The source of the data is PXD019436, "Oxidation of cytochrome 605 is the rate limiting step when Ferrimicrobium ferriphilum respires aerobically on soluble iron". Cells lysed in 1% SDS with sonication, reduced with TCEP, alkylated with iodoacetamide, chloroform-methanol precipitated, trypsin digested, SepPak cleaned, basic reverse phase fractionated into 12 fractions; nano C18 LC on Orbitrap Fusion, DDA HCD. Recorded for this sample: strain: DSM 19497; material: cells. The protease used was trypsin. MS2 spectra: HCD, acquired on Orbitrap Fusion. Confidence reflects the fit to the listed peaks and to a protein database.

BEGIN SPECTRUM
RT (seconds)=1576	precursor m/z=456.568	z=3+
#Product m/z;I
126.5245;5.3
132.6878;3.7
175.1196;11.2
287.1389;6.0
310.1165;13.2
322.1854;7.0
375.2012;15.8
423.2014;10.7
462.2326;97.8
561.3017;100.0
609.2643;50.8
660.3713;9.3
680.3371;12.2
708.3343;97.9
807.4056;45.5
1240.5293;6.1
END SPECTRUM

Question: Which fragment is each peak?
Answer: y1 = 175.1196 | y3 = 375.2012 | y4 = 462.2326 | y5 = 561.3017 | y6 = 660.3713 | b3 = 310.1165 | b4 = 423.2014 | b6 = 609.2643 | b7 = 708.3343 | b8 = 807.4056 | y2-NH3 = 287.1389 | a7 = 680.3371

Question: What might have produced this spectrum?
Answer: {"DGHLGEVVVSAER": "99%"}

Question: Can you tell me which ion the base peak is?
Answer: Assignment for m/z 561.3017: y5, i.e. the last 5 residues (VSAER), charge 1+.

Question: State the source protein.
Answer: Hypoxanthine phosphoribosyltransferase (hpt, A0A0D8FUN1), residues 7 to 19.